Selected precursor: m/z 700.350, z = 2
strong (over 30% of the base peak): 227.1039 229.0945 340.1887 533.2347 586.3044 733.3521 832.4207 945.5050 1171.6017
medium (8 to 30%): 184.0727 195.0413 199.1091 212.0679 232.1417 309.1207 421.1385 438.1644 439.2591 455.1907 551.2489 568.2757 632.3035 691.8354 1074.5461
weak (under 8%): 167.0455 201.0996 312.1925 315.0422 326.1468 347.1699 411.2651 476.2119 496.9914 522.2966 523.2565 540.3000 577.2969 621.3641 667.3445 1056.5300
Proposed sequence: NNPEIVTVGEDGR [0.99]
Modified residues: none
Formula: C57H94N18O23
Theoretical neutral mass: 1398.6739 Da
Bonds covered: 10 of 12
From protein: Nucleoporin Nup43 (NUP43, Q8NFH3)
Position in protein: 140-152
Observed mass: 1398.685 Da
Residues the ladder does not order: G12-R13
Explained peaks: 232.14 -> y2+; 347.17 -> y3+; 476.21 -> y4+; 533.23 -> y5+; 632.30 -> y6+; 733.35 -> y7+; 832.42 -> y8+; 945.51 -> y9+; 1074.55 -> y10+; 1171.60 -> y11+; 586.30 -> y11++; 229.09 -> b2+; 326.15 -> b3+; 455.19 -> b4+; 568.28 -> b5+; 667.34 -> b6+; 1056.53 -> y10-H2O+; 577.30 -> y11-H2O++; 212.07 -> b2-NH3+; 309.12 -> b3-NH3+; 438.16 -> b4-NH3+; 551.25 -> b5-NH3+; 201.10 -> a2+; 691.84 -> p-NH3++; 199.11 -> int PE-CO; 227.10 -> int PE; 340.19 -> int PEI; 439.26 -> int PEIV

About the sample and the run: The origin of the sample is Homo sapiens. Peptides were fragmented with HCD.